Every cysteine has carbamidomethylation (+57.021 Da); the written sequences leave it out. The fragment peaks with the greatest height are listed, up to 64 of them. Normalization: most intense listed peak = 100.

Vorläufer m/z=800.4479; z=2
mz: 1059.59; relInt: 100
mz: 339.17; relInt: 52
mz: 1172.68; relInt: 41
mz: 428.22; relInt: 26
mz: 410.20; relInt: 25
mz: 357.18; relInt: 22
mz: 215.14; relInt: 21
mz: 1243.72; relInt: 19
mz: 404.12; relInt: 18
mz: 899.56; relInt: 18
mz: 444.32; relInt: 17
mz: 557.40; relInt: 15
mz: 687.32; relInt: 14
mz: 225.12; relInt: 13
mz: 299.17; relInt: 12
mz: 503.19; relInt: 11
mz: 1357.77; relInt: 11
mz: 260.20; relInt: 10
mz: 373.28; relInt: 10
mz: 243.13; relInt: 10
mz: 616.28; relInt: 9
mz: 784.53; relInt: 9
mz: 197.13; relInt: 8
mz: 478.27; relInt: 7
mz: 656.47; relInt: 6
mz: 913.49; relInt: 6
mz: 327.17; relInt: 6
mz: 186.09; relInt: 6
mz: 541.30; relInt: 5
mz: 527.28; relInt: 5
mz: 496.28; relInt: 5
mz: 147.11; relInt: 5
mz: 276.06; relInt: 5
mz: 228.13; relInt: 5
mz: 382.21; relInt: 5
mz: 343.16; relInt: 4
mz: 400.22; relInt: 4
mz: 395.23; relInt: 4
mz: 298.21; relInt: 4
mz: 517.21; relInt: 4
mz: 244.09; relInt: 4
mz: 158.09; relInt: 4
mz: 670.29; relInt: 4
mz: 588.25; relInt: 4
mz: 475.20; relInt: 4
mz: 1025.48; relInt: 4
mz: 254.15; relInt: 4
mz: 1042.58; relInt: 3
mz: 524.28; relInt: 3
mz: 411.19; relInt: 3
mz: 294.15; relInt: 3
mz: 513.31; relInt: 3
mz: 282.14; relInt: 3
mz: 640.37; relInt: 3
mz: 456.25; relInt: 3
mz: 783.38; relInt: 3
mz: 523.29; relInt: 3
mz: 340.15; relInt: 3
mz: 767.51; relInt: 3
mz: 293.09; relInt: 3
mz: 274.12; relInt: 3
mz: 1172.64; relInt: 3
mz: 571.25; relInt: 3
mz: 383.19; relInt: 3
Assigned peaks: 147.11 [y1]; 158.09 [internal-NA-CO]; 186.09 [internal-NA]; 215.14 [a2]; 225.12 [b2-H2O]; 228.13 [internal-LN]; 243.13 [b2]; 244.09 [internal-DQ]; 260.20 [y2]; 274.12 [internal-IC]; 276.06 [internal-CD]; 298.21 [internal-LAL]; 299.17 [internal-LNA]; 339.17 [b3-H2O]; 340.15 [b3-NH3]; 343.16 [internal-DQV]; 357.18 [b3]; 373.28 [y3]; 400.22 [a4]; 404.12 [internal-CDQ]; 410.20 [b4-H2O]; 411.19 [b4-NH3]; 428.22 [b4]; 444.32 [y4]; 456.25 [internal-DQVL]; 503.19 [internal-CDQV]; 513.31 [a5]; 517.21 [internal-ICDQ]; 523.29 [b5-H2O]; 541.30 [b5]; 557.40 [y5]; 656.47 [y6]; 767.51 [y7-NH3]; 784.53 [y7]; 899.56 [y8]; 1025.48 [b9-H2O]; 1042.58 [y9-NH3]; 1059.59 [y9]; 1172.68 [y10]; 1243.72 [y11]; 1357.77 [y12]
Best hit: ELNAICDQVLALLK
Reliability: 0.99
Modifications: only the fixed ones; Formula: C70H122N18O22S; Precursor error: +6.9 ppm; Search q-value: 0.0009; Source protein: 14-3-3 domain-containing protein (MS3_00010172, A0A922LX67); Protein positions: 100-113; Taxon: Schistosoma haematobium; Precursor neutral mass: 1598.881 Da; Order taken from the database: E1-L2

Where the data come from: Taxon: Schistosoma haematobium. Enzyme: trypsin. These spectra were measured on TripleTOF 5600.